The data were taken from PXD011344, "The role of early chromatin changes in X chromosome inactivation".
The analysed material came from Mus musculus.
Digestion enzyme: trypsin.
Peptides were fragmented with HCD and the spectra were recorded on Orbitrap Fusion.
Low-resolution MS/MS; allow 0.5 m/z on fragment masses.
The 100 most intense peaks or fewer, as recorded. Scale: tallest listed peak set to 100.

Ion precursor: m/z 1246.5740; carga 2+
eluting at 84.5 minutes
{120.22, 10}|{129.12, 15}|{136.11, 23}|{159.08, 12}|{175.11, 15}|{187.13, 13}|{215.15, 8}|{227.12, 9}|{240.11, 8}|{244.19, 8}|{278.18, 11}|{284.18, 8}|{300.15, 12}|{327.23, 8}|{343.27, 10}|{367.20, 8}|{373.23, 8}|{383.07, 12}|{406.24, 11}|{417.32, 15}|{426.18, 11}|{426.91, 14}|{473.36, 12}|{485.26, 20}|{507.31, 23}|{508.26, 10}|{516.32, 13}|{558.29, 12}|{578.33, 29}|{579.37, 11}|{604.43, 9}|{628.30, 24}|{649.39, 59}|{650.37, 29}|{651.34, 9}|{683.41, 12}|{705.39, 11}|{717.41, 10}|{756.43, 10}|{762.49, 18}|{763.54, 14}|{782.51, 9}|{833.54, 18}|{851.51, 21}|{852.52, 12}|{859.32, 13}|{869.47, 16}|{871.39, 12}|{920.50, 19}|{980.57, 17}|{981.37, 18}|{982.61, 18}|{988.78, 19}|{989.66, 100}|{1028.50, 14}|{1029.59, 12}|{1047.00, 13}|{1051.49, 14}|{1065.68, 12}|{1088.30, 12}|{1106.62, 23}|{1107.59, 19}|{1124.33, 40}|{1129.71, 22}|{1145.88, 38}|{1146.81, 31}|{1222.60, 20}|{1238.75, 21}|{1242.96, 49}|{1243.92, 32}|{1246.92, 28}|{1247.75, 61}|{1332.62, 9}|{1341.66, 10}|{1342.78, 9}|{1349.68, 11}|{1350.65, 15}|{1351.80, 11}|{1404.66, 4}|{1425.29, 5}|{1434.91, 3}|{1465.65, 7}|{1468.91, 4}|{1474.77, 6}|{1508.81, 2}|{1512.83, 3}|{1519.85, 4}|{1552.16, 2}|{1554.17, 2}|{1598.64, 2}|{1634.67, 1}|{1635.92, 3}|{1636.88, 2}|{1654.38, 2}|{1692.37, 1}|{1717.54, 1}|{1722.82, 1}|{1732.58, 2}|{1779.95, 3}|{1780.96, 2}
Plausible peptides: {"GELTDPTGSGLDQDWSAIAATQCR": "99%"}
PTMs: none
Calculated monoisotopic mass: 2491.1285 Da
Precursor mass error: +2.0 ppm
Explained intensity: 26%
Cleavages seen: 15 of 23
Taxon: Mus musculus
Precursor neutral mass: 2491.133 Da
Order not fixed by the main ion series: G1-E2, T4-D5, P6-L11, Q13-D14
Interpreted peaks:
* 175.11 = y1+
* 187.13 = b2+
* 278.18 = y2+
* 300.15 = b3+
* 373.23 = a4+
* 406.24 = y3+
* 507.31 = y4+
* 508.26 = y4+ 13C
* 516.32 = b5+
* 578.33 = y5+
* 579.37 = y5+ 13C
* 649.39 = y6+
* 650.37 = y6+ 13C
* 762.49 = y7+
* 833.54 = y8+
* 920.50 = y9+
* 1028.50 = b11+
* 1106.62 = y10+
* 1107.59 = y10+ 13C
* 1332.62 = y12-NH3+
* 1349.68 = y12+